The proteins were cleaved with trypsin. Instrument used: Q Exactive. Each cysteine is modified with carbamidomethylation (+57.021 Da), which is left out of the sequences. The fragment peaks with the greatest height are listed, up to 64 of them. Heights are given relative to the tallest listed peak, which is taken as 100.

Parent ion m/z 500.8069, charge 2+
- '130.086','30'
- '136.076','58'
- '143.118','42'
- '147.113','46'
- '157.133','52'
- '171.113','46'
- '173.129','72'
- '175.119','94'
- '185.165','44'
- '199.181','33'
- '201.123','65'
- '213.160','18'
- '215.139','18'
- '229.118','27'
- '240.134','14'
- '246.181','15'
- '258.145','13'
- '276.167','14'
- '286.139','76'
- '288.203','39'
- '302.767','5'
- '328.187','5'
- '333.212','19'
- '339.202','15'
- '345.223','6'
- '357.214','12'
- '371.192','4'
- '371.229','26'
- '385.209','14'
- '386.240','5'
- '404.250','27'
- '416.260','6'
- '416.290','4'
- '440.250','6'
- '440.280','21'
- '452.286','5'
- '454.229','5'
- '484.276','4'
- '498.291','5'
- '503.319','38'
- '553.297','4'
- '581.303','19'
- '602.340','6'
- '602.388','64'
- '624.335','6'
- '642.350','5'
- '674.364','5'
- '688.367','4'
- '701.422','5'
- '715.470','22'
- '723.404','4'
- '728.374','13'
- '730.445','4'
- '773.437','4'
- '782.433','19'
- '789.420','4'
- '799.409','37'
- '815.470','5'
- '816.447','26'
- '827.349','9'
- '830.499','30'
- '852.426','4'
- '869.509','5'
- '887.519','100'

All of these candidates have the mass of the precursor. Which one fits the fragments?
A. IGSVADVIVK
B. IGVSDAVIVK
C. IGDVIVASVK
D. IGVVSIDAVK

C
Matched b and y ion counts: 8 for A, 7 for B, 12 for C and 5 for D.

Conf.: high
Fragment annotation: {"887.519": "y9", "286.139": "b3", "147.113": "y1", "171.113": "b2", "143.118": "a2", "503.319": "y5", "130.086": "y1-NH3", "830.499": "y8", "404.250": "y4", "371.229": "internal-IVAS", "715.470": "y7", "333.212": "y3", "246.181": "y2", "385.209": "b4", "258.145": "a3", "357.214": "a4", "386.240": "y4-H2O", "328.187": "internal-DVI", "869.509": "y9-H2O", "498.291": "b5"}